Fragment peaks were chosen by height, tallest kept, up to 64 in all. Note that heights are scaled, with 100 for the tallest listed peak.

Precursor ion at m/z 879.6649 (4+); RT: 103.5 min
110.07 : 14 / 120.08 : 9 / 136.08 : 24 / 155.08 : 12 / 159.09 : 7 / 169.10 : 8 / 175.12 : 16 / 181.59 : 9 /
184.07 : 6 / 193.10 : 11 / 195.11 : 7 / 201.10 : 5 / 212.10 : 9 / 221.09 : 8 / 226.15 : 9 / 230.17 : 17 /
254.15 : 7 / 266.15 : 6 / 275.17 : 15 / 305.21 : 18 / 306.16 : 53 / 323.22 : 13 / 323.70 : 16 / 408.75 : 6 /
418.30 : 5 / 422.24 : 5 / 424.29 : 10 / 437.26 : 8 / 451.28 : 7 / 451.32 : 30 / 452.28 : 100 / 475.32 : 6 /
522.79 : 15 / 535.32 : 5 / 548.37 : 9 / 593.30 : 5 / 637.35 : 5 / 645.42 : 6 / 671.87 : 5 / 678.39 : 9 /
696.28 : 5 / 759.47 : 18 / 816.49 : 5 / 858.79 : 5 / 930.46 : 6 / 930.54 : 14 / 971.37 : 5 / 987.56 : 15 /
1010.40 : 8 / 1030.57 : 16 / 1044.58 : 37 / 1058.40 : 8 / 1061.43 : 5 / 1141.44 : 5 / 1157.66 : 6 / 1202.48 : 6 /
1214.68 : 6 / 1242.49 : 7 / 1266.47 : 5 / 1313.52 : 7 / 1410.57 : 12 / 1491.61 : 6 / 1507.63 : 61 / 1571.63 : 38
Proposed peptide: [TMTpro]-FPPLGGGGGIGYEANPGVPPATM[Oxidation]SGSMMGSDMR
Assignment confidence: 0.90
Molecular formula: C144[13C]7H236N38[15N]2O48S4
Theoretical neutral mass: 3514.6314 Da
Precursor error: -0.3 ppm
Cleavages seen: 14 of 32
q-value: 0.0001
Source protein: Splicing factor, proline- and glutamine-rich (Sfpq, Q8VIJ6)
Protein's organism: Mus musculus
Assigned peaks: 175.12 y1, 306.16 y2, 696.28 y6, 971.37 y9, 1058.40 y10, 1571.63 y15, 452.28 b1, 759.47 b4, 816.49 b5, 930.54 b7, 987.56 b8, 1044.58 b9, 1157.66 b10, 1214.68 b11, 1141.44 y11-64, 1242.49 y12-64, 1313.52 y13-64, 1410.57 y14-64, 1507.63 y15-64, 424.29 a1, 155.08 internal PG, 169.10 internal PA, 193.10 internal GY-28, 195.11 internal PP, 212.10 internal NP, 221.09 internal GY, 254.15 internal PGV, 266.15 internal PPA, 422.24 internal PPLGG, 120.08 imm. F, 136.08 imm. Y, 305.21 intact tag

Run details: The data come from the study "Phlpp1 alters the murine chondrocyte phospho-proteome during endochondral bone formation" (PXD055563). The biological source of the sample is Mus musculus. The sample: material: chondrocytes; extract: total protein (unenriched); fraction: 10. Cleaved with trypsin. Spectra from Orbitrap Fusion Lumos.